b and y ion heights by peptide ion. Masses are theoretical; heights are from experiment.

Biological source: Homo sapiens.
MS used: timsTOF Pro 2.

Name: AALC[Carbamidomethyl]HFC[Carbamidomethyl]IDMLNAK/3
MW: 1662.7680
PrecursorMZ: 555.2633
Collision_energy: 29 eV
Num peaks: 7
445.277 35 y4
553.255 16 b5
576.317 35 y5
624.797 100 y10^2
691.344 54 y6
704.812 50 y11^2
1111.527 72 y9

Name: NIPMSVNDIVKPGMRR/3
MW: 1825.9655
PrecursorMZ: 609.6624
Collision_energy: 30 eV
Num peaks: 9
422.253 25 y7^2
478.795 44 y8^2
536.308 24 y9^2
593.330 23 y10^2
616.335 22 y5
686.380 100 y12^2
744.430 69 y6
751.900 39 y13^2
800.427 52 y14^2

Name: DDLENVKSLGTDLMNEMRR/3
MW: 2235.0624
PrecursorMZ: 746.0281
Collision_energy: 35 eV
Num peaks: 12
344.145 100 b3
475.239 60 y7^2
611.787 36 y10^2
668.329 17 y11^2
686.299 8 b6
705.346 17 y5
711.845 29 y12^2
775.893 10 y13^2
825.427 21 y14^2
882.448 8 y15^2
946.969 8 y16^2
1172.579 8 b11

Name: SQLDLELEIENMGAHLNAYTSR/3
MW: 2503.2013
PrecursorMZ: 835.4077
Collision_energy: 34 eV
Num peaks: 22
216.098 65 b2
329.182 59 b3
444.209 73 b4
545.275 70 y10^2
557.293 31 b5
597.299 69 y5
667.817 53 y12^2
686.336 15 b6
711.342 95 y6
788.880 85 y14^2
799.420 64 b7
824.426 42 y7
853.402 76 y15^2
909.944 57 y16^2
974.465 55 y17^2
1031.007 95 y18^2
1032.522 82 y9
1088.521 57 y19^2
1089.544 100 y10
1145.063 85 y20^2
1220.584 34 y11
1463.670 27 y13

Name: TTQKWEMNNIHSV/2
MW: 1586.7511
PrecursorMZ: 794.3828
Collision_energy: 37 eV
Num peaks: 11
203.103 100 b2
342.177 63 y3
455.261 85 y4
459.256 61 b4
569.304 49 y5
645.336 15 b5
683.347 13 y6
774.378 13 b6
814.388 49 y7
1129.510 14 y9
1385.663 15 y11

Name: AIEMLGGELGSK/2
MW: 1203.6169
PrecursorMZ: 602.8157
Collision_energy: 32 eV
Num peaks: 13
291.166 29 y3
314.171 64 b3
404.250 38 y4
445.212 8 b4
533.293 33 y5
558.296 7 b5
590.314 56 y6
615.317 51 b6
647.336 100 y7
760.420 70 y8
891.460 15 y9
1020.503 28 y10
1133.587 9 y11